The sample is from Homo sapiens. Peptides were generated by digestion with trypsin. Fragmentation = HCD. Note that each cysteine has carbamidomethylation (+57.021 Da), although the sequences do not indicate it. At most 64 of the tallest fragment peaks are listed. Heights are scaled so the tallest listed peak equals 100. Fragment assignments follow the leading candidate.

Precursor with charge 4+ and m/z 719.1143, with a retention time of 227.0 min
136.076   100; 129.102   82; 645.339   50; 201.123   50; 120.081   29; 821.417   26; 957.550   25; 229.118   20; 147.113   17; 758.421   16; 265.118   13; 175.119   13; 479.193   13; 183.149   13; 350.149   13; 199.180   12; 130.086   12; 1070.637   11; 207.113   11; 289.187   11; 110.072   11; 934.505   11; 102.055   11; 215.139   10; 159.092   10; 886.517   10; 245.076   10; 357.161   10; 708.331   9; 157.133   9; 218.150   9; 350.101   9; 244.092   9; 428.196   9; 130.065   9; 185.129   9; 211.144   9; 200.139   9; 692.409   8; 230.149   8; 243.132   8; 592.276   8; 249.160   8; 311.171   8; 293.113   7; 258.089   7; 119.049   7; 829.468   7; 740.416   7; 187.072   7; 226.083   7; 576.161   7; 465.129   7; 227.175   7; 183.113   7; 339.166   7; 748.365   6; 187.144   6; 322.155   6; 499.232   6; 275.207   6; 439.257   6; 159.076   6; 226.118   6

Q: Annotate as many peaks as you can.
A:
mz,ion
147.113,y1
218.150,y2
289.187,y3
645.339,y6
758.421,y7
886.517,y8
957.550,y9
1070.637,y10
230.149,b2
708.331,b5
821.417,b6
934.505,b7
129.102,y1-H2O
130.086,y1-NH3
200.139,y2-H2O
201.123,y2-NH3
157.133,int IA-CO
183.149,int LP-CO
185.129,int IA
199.180,int LI-CO
211.144,int LP
215.139,int EL-CO
227.175,int LI
229.118,int DL
243.132,int EL
245.076,int ED
258.089,int PC
265.118,int YE-CO
293.113,int YE
322.155,int YW-CO
350.101,int DSM(+15.99)
350.149,int YW
357.161,int PCV
428.196,int PCVA
465.129,int DSM(+15.99)D
479.193,int YWE
499.232,int PCVAA
592.276,int YWEL
102.055,imm E
136.076,imm Y
159.092,imm W

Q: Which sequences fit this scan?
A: TKYWELIYEDSM(+15.99)DLIAKLPCVAAK - 0.99

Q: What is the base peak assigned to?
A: m/z 136.076 represents imm Y, namely the immonium ion of tyrosine.

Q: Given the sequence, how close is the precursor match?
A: By calculation the m/z is 719.1170, which means an error of -3.8 ppm.

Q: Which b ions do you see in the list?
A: b2, b5, b6 and b7.

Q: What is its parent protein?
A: Citrate synthase, mitochondrial (CS, O75390), residues 192 to 215.